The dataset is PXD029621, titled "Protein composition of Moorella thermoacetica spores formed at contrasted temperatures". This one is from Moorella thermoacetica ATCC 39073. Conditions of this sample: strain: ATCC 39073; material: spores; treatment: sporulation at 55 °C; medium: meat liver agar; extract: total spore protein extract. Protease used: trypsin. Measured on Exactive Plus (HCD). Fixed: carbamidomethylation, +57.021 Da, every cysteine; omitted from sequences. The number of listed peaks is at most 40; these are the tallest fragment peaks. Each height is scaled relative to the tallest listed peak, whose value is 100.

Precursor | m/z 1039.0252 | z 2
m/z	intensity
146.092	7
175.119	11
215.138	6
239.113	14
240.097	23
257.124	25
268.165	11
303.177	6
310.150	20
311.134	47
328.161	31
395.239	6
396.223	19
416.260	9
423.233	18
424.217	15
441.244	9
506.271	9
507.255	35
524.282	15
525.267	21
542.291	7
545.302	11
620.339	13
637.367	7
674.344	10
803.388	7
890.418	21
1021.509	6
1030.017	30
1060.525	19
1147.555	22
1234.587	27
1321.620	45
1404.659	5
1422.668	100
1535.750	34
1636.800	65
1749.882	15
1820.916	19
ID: QQAITITSSSGLSEEEIQR
Posterior probability: 0.99
PTMs: none
Elemental formula: C85H145N25O35
Monoisotopic mass: 2076.0335 Da
Mass error: +1.1 ppm
Share of listed intensity explained: 87%
Observed mass: 2076.036 Da
Residues the ladder does not order: G11-L12
Peak assignments: 175.119 = y1 | 303.177 = y2 | 416.260 = y3 | 545.302 = y4 | 674.344 = y5 | 803.388 = y6 | 890.418 = y7 | 1060.525 = y9 | 1147.555 = y10 | 1234.587 = y11 | 1321.620 = y12 | 1422.668 = y13 | 1535.750 = y14 | 1636.800 = y15 | 1749.882 = y16 | 1820.916 = y17 | 257.124 = b2 | 328.161 = b3 | 441.244 = b4 | 542.291 = b5 | 1404.659 = y13-18 | 239.113 = b2-18 | 240.097 = b2-17 | 310.150 = b3-18 | 311.134 = b3-17 | 423.233 = b4-18 | 424.217 = b4-17 | 524.282 = b5-18 | 525.267 = b5-17 | 637.367 = b6-18 | 1030.017 = prec-18^2 | 215.138 = int(IT)